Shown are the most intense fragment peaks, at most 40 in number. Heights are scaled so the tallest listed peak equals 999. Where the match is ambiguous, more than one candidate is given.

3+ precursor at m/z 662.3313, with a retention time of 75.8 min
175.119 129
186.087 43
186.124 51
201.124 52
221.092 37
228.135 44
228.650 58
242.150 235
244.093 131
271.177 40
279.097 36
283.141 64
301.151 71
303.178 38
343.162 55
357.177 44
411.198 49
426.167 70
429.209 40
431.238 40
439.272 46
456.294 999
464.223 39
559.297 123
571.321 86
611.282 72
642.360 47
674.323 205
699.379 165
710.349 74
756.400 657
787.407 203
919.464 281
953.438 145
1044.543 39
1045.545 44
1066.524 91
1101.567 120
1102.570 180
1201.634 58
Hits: {"GKDYFVQDLYGGADPALR": 0.99}
Modifications: none
Molecular formula: C90H133N23O28
Calculated monoisotopic mass: 1983.9690 Da
Precursor error: +1.5 ppm
Intensity explained: 72%
Bond coverage: 12 of 17
Source protein: Phosphoenolpyruvate carboxykinase (ATP) (pckA, A1B5Z2)
Protein positions: 103-120
Marked peaks:
175.119 129 y1+
186.087 43 int GGA
186.124 51 b2+
201.124 52 unknown
221.092 37 int YG
228.135 44 int VQ
228.650 58 y4++
242.150 235 unknown
244.093 131 int QD
271.177 40 y2-NH3+
279.097 36 int DY
283.141 64 b3-H2O+
301.151 71 b3+
303.178 38 unknown
343.162 55 int VQD
357.177 44 int QDL
411.198 49 b7-NH3++
426.167 70 int DYF
429.209 40 unknown
431.238 40 unknown
439.272 46 y4-NH3+
456.294 999 y4+
464.223 39 unknown
559.297 123 unknown
571.321 86 y5+
611.282 72 b5+
642.360 47 y6+
674.323 205 unknown
699.379 165 y7+
710.349 74 b6+
756.400 657 y8+
787.407 203 unknown
919.464 281 y9+
953.438 145 b8+
1044.543 39 unknown
1045.545 44 unknown
1066.524 91 b9+
1101.567 120 unknown
1102.570 180 unknown
1201.634 58 unknown
Likely also present: GAIIGATAGAVGGSILDQQQR (3+), giving b3+ = 242.150, y2+ = 303.178, y3+ = 431.238, y4+ = 559.297, y5+ = 674.323, y6+ = 787.407, y9+ = 1044.543, y10+ = 1101.567

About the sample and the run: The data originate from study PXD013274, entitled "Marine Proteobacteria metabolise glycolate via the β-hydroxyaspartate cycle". The sample under study is from Paracoccus denitrificans PD1222. Digestion of the proteins employed trypsin. Instrument: Q Exactive.